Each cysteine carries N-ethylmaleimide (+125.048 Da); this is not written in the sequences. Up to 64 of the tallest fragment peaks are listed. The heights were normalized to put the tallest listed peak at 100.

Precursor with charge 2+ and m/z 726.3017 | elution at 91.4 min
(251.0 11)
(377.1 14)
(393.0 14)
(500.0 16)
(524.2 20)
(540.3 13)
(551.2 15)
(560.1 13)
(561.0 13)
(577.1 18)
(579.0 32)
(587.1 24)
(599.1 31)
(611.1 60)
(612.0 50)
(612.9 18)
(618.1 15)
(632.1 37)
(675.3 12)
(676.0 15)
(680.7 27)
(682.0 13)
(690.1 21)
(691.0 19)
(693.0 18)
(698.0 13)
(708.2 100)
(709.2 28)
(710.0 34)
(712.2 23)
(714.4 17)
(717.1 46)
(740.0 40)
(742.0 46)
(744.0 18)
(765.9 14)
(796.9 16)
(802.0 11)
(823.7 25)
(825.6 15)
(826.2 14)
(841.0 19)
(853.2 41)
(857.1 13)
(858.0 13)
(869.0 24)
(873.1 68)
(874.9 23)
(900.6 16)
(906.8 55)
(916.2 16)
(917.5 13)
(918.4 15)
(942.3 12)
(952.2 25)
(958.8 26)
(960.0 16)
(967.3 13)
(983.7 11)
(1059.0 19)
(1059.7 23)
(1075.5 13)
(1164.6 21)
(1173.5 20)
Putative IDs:
- DYNWMMSFTEK (0.99)
Modified residues: none
Theoretical neutral mass: 1450.5897 Da
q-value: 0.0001
Fragment matches: 873.1 -> y7+; 611.1 -> y5+; 742.0 -> y6+; 717.1 -> prec-H2O++; 710.0 -> b5+; 579.0 -> b4+; 587.1 -> y9++; 524.2 -> y4+; 841.0 -> b6+; 693.0 -> b5-NH3+; 393.0 -> b3+; 377.1 -> y3+; 561.0 -> b4-H2O+; 251.0 -> a2+

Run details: Protein digestion was performed with trypsin. Run on Orbitrap Fusion Lumos, fragmented with CID. Fragments were measured at unit resolution, so match them within 0.5 m/z.